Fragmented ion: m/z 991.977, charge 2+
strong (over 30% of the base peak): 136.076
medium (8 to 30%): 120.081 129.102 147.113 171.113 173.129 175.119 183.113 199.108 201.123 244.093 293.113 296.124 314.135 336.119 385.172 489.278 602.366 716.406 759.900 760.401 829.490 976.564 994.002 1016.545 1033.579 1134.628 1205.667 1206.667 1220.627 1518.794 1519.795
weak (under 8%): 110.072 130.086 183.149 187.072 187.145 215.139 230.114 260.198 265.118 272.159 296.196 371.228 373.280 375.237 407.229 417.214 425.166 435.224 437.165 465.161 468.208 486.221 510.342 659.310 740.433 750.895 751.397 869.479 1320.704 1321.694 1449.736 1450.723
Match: GDYEPTDATGFININSLR (confidence 99%)
Modified residues: none | Elemental formula: C86H131N23O31 | Monoisotopic mass: 1981.9381 Da | Explained intensity: 72% | From protein: Argininosuccinate synthase (ASS1, P00966) | Observed mass: 1981.939 Da
Peaks accounted for: 175.119: y1, 375.237: y3, 489.278: y4, 602.366: y5, 716.406: y6, 829.490: y7, 976.564: y8, 1033.579: y9, 1134.628: y10, 1205.667: y11, 1320.704: y12, 1518.794: y14, 759.900: y14^2, 336.119: b3, 465.161: b4, 1016.545: y9-NH3, 750.895: y14-H2O^2, 437.165: a4, 171.113: int. PT-CO, 187.072: int. DA, 199.108: int. PT, 230.114: int. ATG, 265.118: int. YE-CO, 293.113: int. YE, 296.124: int. PTD-H2O, 314.135: int. PTD, 385.172: int. PTDA, 486.221: int. PTDAT, 120.081: F immonium, 136.076: Y immonium, 751.397: y14-H2O^2+i, 760.401: y14^2+i, 1206.667: y11+i, 1519.795: y14+i
Further peaks fit a co-eluting peptide: VTLGYTQGFFETEHLLK, 2+, precursor 992.02. Ions: 147.113: y1, 201.123: b2, 260.198: y2, 371.228: b4, 373.280: y3, 510.342: y4, 740.433: y6, 869.479: y7, 1220.627: y10, 1449.736: y12

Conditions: Sample organism: Homo sapiens. Recorded for this sample: method: Q Exactive, LC-MS/MS. Precursors were fragmented using HCD.